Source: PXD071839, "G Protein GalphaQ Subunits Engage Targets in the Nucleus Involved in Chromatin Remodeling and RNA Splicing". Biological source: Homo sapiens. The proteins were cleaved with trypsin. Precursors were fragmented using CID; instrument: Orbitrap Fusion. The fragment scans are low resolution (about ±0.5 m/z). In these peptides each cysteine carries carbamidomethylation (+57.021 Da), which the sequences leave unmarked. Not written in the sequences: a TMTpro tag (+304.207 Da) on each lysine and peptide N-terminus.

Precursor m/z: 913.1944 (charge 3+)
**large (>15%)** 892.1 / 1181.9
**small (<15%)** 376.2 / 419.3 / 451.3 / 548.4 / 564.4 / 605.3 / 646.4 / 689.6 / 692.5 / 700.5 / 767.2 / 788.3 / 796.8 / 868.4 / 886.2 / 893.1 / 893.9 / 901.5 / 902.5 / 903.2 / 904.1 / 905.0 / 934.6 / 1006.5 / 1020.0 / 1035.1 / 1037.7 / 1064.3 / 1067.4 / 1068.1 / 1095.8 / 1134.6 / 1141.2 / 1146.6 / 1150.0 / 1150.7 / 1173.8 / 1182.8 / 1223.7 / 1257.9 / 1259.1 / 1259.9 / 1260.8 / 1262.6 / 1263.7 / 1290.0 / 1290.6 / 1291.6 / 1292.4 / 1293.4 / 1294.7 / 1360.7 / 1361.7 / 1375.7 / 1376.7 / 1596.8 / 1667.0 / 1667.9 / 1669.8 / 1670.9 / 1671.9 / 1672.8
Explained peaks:
376.2 b(1)+
451.3 y(1)+
548.4 y(2)+
605.3 y(3)+
689.6 y(7)++
700.5 b(4)+
796.8 y(9)++
902.5 y(11)++
934.6 b(6)+
1037.7 y(4)+
1067.4 b(14)++ or y(14)-H2O++
1095.8 b(15)++
1146.6 b(8)+
1181.9 y(16)++
1360.7 b(10)+
1361.7 b(10)+ 13C
Best candidate: APNISM[Oxidation]PDVDLNLKGPK [almost certain, 99%]
Modifications: oxidation on M6; Chemical formula: C103[13C]21H208N24[15N]6O35S; Error: -1.9 ppm; Intensity explained: 26%; Cleavages seen: 9 of 16; From protein: Neuroblast differentiation-associated protein AHNAK (AHNAK, Q09666); Taxon: Homo sapiens; Observed mass: 2736.561 Da; Residues the ladder does not order: P2-I4, S5-M6, P7-D8, V9-D10, L11-L13